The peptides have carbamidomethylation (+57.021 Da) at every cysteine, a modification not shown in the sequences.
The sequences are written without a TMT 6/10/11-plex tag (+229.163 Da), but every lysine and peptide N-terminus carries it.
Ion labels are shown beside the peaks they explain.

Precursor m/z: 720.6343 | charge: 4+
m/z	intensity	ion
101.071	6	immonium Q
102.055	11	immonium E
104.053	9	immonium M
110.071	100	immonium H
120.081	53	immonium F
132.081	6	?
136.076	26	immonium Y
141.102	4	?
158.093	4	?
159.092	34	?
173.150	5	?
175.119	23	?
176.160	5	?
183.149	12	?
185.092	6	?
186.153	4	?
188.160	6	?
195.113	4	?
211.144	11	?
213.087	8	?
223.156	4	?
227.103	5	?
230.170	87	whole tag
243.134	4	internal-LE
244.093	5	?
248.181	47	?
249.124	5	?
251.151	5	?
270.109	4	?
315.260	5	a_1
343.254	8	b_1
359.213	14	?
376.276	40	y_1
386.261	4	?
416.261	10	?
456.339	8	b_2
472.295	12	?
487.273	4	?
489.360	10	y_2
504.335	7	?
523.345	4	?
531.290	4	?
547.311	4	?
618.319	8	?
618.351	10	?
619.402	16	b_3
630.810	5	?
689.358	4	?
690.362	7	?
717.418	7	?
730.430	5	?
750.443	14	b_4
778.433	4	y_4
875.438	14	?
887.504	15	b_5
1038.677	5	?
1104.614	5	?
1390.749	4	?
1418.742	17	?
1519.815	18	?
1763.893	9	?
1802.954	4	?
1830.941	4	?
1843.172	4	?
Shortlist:
- LLYMHMLGYPAHFGQLECLK: 0.90
Calculated monoisotopic mass: 2878.5102 Da
Matched intensity: 51%
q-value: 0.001
Source protein: AP-1 complex subunit gamma-1 (AP1G1, O43747)
Organism: Homo sapiens
Residues whose order the peaks leave open: M6-L16, E17-C18

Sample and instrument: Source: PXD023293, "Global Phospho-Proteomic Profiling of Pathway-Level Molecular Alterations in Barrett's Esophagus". Biological source: Homo sapiens. Sample conditions: material: esophageal biopsy; multiplexed: Barrett's esophagus, paired adjacent normal and non-Barrett's control biopsies. The digestion used trypsin. Spectrometer: Q Exactive HF-X. Processing: isotope clusters collapsed and converted to charge 1; other peaks left as measured.